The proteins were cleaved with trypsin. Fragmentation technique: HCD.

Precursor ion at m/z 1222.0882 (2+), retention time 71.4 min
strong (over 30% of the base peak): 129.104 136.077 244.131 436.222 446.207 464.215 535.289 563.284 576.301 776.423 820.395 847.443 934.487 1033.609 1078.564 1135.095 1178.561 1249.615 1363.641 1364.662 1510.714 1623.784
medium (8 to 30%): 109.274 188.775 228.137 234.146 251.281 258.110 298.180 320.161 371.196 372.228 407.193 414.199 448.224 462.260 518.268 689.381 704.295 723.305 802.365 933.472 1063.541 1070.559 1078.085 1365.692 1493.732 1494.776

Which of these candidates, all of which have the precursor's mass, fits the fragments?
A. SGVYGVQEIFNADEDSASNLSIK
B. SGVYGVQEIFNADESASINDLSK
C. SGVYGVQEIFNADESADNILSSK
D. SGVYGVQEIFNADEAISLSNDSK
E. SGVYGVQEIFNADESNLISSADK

B fits best. Counting the matched b and y ions gives 13 for A, 19 for B, 16 for C, 14 for D and 14 for E.

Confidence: 99%
Peak labels:
129.10: y1-H2O+
136.08: imm(Y)
228.14: internal VQ
234.15: y2+
244.13: b3+
258.11: internal QE
320.16: internal GVY
371.20: internal QEI
407.19: b4+
414.20: internal GVQE
436.22: a5+
446.21: b5-H2O+
448.22: internal YGVQ
462.26: y4+
464.22: b5+
535.29: a6+
563.28: b6+
576.30: y5+
689.38: y6+
776.42: y7+
802.37: b8-H2O+
820.40: b8+
847.44: y8+
933.47: b9+
934.49: y9+
1063.54: y10+
1178.56: y11+
1249.62: y12+
1363.64: y13+
1510.71: y14+
1623.78: y15+